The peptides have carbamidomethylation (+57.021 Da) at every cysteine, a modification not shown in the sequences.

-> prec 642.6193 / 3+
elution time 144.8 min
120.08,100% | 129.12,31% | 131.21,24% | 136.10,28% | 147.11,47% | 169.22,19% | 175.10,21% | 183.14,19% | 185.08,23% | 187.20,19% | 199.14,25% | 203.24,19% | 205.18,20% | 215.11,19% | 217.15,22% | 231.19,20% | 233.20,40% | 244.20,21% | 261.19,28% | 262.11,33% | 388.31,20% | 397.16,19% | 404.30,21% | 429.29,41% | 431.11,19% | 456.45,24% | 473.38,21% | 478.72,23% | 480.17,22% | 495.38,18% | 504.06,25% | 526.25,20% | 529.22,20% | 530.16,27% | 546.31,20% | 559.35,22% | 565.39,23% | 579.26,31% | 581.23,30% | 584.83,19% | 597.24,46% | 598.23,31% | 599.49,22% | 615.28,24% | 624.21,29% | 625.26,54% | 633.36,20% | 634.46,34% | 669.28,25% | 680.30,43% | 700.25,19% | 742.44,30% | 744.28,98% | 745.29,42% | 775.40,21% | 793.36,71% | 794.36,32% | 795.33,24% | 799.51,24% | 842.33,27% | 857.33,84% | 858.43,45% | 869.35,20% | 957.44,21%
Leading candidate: TCGFDFGGNIIM(+15.99)FSTDK
Chance of being right: 0.99
Modifications: oxidation on M12; Calculated monoisotopic mass: 1924.8335 Da; Bond coverage: 7 of 16; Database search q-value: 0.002; Organism: Mus musculus; Neutral mass: 1924.836 Da; Order taken from the database: T1-D5, F6-G8, F13-D16
Peak annotations: 120.08 = imm(F), 744.28 = y6, 857.33 = y7, 147.11 = y1, 597.24 = y5, 858.43 = y7 isotope, 745.29 = y6 isotope, 429.29 = y7(2+), 262.11 = y2 or b2, 129.12 = y1-H2O, 581.23 = b5, 842.33 = b8, 478.72 = b9(2+), 526.25 = b10-H2O(2+), 700.25 = a6

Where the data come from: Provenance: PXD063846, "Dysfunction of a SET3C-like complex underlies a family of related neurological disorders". In terms of species, the sample is from Mus musculus. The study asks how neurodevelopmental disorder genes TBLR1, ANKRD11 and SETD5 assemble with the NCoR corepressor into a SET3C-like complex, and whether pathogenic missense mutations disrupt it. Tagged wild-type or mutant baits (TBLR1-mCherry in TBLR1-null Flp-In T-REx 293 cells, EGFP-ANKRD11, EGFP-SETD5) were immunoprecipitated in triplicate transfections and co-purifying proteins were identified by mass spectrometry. The proteins had been digested by trypsin. Precursors were fragmented using HCD. The fragment scans are low resolution (about ±0.5 m/z).